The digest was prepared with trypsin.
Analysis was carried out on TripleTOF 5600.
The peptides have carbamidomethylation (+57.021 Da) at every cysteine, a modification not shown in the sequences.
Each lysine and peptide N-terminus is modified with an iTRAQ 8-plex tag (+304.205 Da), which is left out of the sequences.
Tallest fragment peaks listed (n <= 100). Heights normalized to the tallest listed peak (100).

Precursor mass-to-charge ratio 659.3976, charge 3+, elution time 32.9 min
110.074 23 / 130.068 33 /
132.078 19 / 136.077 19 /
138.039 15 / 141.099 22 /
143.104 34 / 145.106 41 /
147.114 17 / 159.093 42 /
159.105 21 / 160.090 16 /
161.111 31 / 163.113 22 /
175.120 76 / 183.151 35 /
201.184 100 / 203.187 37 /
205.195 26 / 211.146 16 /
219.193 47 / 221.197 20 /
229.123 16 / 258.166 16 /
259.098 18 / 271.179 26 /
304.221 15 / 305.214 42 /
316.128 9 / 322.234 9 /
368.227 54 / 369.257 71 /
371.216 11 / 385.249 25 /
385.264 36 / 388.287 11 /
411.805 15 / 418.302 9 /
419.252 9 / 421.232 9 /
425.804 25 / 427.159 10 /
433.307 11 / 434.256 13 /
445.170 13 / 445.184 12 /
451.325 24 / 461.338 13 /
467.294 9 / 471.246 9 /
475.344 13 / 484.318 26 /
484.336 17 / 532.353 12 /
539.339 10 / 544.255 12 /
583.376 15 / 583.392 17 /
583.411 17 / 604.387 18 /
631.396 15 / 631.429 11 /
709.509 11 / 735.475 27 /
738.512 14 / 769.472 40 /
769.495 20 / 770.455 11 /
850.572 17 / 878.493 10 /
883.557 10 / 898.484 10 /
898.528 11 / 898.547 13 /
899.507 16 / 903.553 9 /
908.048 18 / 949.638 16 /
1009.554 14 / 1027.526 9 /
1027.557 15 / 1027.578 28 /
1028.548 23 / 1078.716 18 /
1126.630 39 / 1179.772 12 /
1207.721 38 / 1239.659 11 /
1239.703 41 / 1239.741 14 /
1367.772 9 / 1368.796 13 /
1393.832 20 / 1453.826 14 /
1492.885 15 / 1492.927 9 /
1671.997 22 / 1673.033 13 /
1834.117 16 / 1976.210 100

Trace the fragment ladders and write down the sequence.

The precursor is at m/z 659.3976, its charge is 3+, and its neutral mass is 1975.171 Da.

Starting from water plus a proton (19.018), the y series reads from the C-terminus:
y1 175.120: +156.102 = R
y3 385.249: +210.129 = a gap, perhaps L/I + P
y4 484.318: +99.069 = V
y5 583.392: +99.074 = V
y6 769.472: +186.080 = W
y7 898.528: +129.056 = E
y8 1027.557: +129.029 = E
y9 1126.630: +99.073 = V
y10 1239.703: +113.073 = L/I
Beyond the last y ion, up to the whole peptide (MH+): 736.48 = K(+304.21) with the terminal +304.21

Start at 1.007 (a proton) and follow the b series from the N-terminus:
b ion 1078.716: +1077.709 = a gap of unknown composition
b ion 1393.832: +315.116 = a gap, perhaps E + W
b ion 1492.885: +99.053 = V

Putting the steps together: KLVEEWVV<gap 210.129>R. This is not a full sequence. I and L are not distinguished.

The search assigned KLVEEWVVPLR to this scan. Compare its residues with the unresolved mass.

The gap of 210.129 is PL, calculated 210.137.
Peptide mass: 1975.208 Da (calculated).

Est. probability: 0.99
Ions assigned: immonium W at 159.093 | y1 at 175.120 | y2-NH3 at 271.179 | tag ion at 305.214 | y3-NH3 at 368.227 | b1 2+ at 369.257 | y3 at 385.249 | b2 2+ at 425.804 | int. EEW-H2O at 427.159 | int. EEW at 445.170 | y4-NH3 at 467.294 | int. LVEE at 471.246 | b3 2+ at 475.344 | y4 at 484.318 | y5 at 583.392 | b5 2+ at 604.387 | a1 at 709.509 | y6 at 769.472 | y7 at 898.528 | y8-H2O at 1009.554 | y8 at 1027.557 | b4 at 1078.716 | y9 at 1126.630 | y10 at 1239.703 | b6 at 1393.832 | b7 at 1492.885 | b9-NH3 at 1671.997 | parent at 1976.210